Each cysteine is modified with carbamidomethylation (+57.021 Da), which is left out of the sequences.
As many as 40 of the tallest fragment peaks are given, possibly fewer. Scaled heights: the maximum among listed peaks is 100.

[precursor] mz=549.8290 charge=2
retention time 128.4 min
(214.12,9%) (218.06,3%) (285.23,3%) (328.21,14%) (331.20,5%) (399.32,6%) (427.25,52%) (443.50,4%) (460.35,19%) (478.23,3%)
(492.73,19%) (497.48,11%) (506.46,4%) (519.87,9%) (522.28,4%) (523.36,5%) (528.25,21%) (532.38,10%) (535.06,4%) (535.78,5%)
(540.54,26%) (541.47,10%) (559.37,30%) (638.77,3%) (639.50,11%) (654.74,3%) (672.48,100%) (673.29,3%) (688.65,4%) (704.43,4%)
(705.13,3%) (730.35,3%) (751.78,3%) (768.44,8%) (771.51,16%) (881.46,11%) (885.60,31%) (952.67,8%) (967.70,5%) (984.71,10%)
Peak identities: 218.06 = y2 +AK; 331.20 = y3 +I; 460.35 = y4 +E; 559.37 = y5 +V; 672.48 = y6 +I; 771.51 = y7 +V; 885.60 = y8 +N; 443.50 = y8++; 984.71 = y9 +V; 492.73 = y9++; 214.12 = b2 +[+43.0058]-AV; 328.21 = b3 +N; 427.25 = b4 +V; 639.50 = b6 +IV; 768.44 = b7 +E; 881.46 = b8 +I; 952.67 = b9 +A; 967.70 = y9-NH3; 522.28 = b5-H2O; 523.36 = b5-NH3; 399.32 = a4; 673.29 = y6 iso1
Peptide matches:
* [+43.0058]-AVNVIVEIAK, probability 90%
Calculated mass: 1097.6445 Da
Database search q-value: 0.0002
Neutral mass: 1097.643 Da
Residues whose order the peaks leave open: none

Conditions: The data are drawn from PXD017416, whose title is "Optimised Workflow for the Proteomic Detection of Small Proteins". The sample originates from Bacillus subtilis subsp. subtilis str. 168. Sample conditions: strain: 168 trp+; material: cells; extract: Lys-C digest; method: LTQ Orbitrap Elite, CID. The technique used to fragment the peptides was CID. Fragment tolerance: 0.5 m/z.